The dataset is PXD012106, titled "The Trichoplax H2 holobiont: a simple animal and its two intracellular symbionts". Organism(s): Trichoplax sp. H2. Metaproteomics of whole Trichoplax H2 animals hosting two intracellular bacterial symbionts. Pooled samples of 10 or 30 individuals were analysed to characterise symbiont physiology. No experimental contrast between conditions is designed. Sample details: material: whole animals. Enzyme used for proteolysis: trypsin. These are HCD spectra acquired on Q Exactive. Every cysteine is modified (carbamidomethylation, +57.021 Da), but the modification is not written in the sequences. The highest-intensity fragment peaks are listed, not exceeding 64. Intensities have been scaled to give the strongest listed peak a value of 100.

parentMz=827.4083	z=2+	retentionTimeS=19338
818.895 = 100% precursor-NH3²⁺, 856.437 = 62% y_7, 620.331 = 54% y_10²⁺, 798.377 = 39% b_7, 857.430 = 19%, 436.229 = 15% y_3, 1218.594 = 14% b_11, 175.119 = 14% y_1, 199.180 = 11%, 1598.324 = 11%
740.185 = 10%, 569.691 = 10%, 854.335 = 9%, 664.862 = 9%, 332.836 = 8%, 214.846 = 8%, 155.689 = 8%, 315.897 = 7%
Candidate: NANDINRPPPEFNR
How sure: very likely
Next best: nothing close
Calculated monoisotopic mass: 1652.8019 Da; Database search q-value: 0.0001; Observed mass: 1652.802 Da; Residues the ladder does not order: N1-D4, I5-R7, P8-E11, F12-N13